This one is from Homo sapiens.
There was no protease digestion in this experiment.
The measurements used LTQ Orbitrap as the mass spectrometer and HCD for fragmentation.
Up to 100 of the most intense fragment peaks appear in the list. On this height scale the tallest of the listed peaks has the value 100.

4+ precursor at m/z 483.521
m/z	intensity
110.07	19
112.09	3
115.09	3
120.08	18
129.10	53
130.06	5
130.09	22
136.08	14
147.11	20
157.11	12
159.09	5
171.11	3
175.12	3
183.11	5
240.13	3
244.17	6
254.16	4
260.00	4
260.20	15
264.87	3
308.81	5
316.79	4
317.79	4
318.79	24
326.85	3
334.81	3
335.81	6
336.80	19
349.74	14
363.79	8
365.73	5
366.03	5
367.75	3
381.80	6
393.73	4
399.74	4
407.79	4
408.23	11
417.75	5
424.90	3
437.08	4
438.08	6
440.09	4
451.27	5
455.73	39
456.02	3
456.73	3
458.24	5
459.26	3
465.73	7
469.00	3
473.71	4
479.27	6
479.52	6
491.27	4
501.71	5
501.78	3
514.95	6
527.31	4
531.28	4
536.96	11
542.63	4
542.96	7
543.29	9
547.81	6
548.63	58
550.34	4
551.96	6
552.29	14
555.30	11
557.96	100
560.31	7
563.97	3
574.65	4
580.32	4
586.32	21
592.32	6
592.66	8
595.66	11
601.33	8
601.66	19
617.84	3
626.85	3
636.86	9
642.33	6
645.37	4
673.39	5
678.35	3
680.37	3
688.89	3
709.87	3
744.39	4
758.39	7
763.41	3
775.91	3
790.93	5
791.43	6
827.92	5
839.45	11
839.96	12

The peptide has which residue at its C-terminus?
K (lysine).

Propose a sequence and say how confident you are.
RPPGFSPFRSSRIGEIK 99%

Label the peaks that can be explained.
557.96: b15+++ | 129.10: y1-H2O | 130.09: y1-NH3 | 147.11: y1 | 120.08: imm(F) | 260.20: y2 | 839.96: y15++ 13C | 408.23: b4 | 555.30: b5 | 595.66: b16+++ | 839.45: y15++ | 636.86: y11-NH3++ | 592.66: y16+++ 13C | 791.43: y14++ 13C | 592.32: y16+++ | 479.27: precursor-NH3++++ | 514.95: b14+++ | 642.33: b6 | 479.52: precursor-NH3++++ 13C | 458.24: b12+++ | 790.93: y14++ | 827.92: b15-NH3++ | 254.16: b2 | 527.31: a5 | 645.37: y11++ | 763.41: b14-NH3++ | 688.89: y12++ | 678.35: b12-NH3++ | 112.09: imm(R-NH3) | 680.37: y12-NH3++

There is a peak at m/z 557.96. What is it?
m/z 557.96 is due to b15+++, that is, the first 15 residues (RPPGFSPFRSSRIGE), charge 3+.

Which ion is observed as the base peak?
m/z 557.96 = b15+++; the first 15 residues (RPPGFSPFRSSRIGE), charge 3+.

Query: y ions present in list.
y1, y2, y11, y12, y14, y15 and y16.